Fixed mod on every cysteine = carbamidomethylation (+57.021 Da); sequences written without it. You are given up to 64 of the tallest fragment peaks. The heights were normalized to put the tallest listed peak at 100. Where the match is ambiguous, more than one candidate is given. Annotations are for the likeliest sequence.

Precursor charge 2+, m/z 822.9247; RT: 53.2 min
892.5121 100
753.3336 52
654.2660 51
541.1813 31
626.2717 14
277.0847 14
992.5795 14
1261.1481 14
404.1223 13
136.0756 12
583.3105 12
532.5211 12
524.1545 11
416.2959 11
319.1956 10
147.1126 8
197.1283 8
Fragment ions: 147.1126 = y(1), 319.1956 = y(3), 583.3105 = y(5), 892.5121 = y(8), 404.1223 = b(3), 541.1813 = b(4), 654.2660 = b(5), 753.3336 = b(6), 524.1545 = b(4)-NH3, 626.2717 = a(5), 197.1283 = int VP, 136.0756 = immonium Y
Potential peptides: {"CNEHLVPVLTYTAK": "99%"}
PTMs: only the fixed ones | Theoretical neutral mass: 1643.8341 Da | Precursor error: +0.4 ppm | Bonds covered: 7 of 13 | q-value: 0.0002 | Species: Mus musculus | Order taken from the database: C1-E3, P7-L9, T10-Y11, T12-A13

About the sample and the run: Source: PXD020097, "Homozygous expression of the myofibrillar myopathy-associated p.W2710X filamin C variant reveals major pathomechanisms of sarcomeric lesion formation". The material is from Mus musculus. Sample details: material: soleus muscle fiber sarcoplasm, laser-microdissected; extract: tryptic digest. Protease used: trypsin. MS/MS acquired on Q Exactive.